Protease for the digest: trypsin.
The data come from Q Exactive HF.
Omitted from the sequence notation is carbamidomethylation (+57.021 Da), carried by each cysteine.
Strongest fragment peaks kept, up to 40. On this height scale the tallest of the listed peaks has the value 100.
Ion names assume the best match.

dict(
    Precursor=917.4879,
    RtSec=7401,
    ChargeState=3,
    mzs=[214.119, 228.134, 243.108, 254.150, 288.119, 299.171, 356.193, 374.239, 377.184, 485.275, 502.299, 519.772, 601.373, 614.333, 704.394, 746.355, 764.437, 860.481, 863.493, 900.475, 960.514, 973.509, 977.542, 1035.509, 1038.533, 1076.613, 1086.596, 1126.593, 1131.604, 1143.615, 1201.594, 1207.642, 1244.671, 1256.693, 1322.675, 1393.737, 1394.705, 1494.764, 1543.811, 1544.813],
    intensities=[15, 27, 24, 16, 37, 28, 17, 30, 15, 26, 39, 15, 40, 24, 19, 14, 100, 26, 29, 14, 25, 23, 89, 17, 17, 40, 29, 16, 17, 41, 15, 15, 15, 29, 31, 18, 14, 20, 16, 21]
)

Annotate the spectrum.
374.24: y_3 +NIK, 502.30: y_4 +Q, 601.37: y_5 +V, 764.44: y_6 +Y, 863.49: y_7 +V, 977.54: y_8 +N, 1076.61: y_9 +V, 1207.64: y_10 +M, 1322.68: y_11 +D, 1494.76: y_13 +TA, 1131.60: y_20^2+, 973.51: b_8, 1086.60: b_9 +L, 1143.62: b_10 +G, 1256.69: b_11 +I, 1543.81: b_14 +TAD, 485.28: y_4-NH3, 960.51: y_8-NH3, 1126.59: b_10-NH3, 214.12: int. VN, 228.13: int. NL, 243.11: int. NQ, 288.12: int. TAD, 299.17: int. QLG, 356.19: int. NQL, 377.18: int. NVY, 1544.81: b_14 iso1

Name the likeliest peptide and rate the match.
VKFNLENQLGITADMVNVYVQNIK (almost certain)

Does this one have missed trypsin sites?
1, located after K2.